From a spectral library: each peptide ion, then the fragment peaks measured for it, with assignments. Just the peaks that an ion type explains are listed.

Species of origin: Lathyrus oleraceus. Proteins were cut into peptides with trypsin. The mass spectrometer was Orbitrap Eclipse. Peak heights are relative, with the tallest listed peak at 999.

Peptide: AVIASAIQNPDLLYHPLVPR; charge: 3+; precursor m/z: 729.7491
1562.843[107] <y13 13C>
1561.840[100] <y13>
1433.788[274] <y12>
1319.746[892] <y11>
1222.694[101] <y10>
1107.667[240] <y9>
994.583[328] <y8>
952.522[178] <y17++>
917.006[211] <y16++>
881.499[584] <y7>
873.486[100] <y15++>
837.971[206] <y14++>
781.428[204] <y13++>
772.919[381] <y13-NH3++>
772.423[132] <y13-H2O++>
739.380[76] <int PDLLYH>
718.436[560] <y6>
717.399[333] <y12++>
660.378[491] <y11++>
581.378[999] <y5>
554.337[71] <y9++>
513.304[105] <b6>
495.293[140] <b6-H2O>
440.216[69] <int NPDL>
424.256[171] <b5-H2O>
400.220[84] <int SAIQ>
371.240[90] <y3>
356.194[87] <int IQN>
355.234[150] <b4>
343.198[137] <int IASA>
326.172[78] <int PDL>
284.197[409] <b3>
272.171[404] <y2>
243.109[112] <int QN>
212.103[206] <int NP>
185.128[107] <int IA>
171.113[245] <b2>
157.133[126] <int IA-CO>
143.118[465] <a2>
Match confidence: firm

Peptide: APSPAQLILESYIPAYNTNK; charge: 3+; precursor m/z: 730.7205
1270.666[74] <b12>
1253.662[59] <b12-NH3>
1107.620[45] <b11>
1089.589[218] <b11-H2O>
1020.571[49] <b10>
920.480[77] <y8>
891.528[105] <b9>
807.400[999] <y7>
790.380[103] <y7-NH3>
789.381[42] <y7-H2O>
778.445[223] <b8>
710.352[97] <y6>
665.364[106] <b7>
639.312[97] <y5>
594.324[41] <int PSPAQL>
552.283[39] <b6>
476.246[47] <y4>
446.203[43] <int PAYN>
404.202[199] <y7++>
362.205[42] <y3>
169.097[36] <b2>
147.112[28] <y1>
141.102[40] <a2>
136.075[360] <Y immonium>
129.102[57] <y1-H2O>
Match confidence: firm

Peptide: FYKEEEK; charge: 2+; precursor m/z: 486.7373
825.398[328] <y6>
807.392[41] <y6-H2O>
697.320[83] <b5>
662.335[768] <y5>
644.323[68] <y5-H2O>
568.277[49] <b4>
534.241[298] <y4>
516.230[177] <y4-H2O>
478.226[42] <precursor-NH3++>
413.203[176] <y6++>
405.198[78] <y3>
387.188[120] <y3-H2O>
331.672[46] <y5++>
311.140[65] <b2>
292.166[46] <int YK>
283.144[609] <a2>
276.155[134] <y2>
258.145[167] <y2-H2O>
147.113[181] <y1>
136.075[430] <Y immonium>
130.086[147] <y1-NH3>
129.102[750] <y1-H2O>
120.081[999] <F immonium>
102.055[27] <E immonium>
84.080[349] <K-NH3 immonium>
84.044[34] <E-H2O immonium>
Match confidence: firm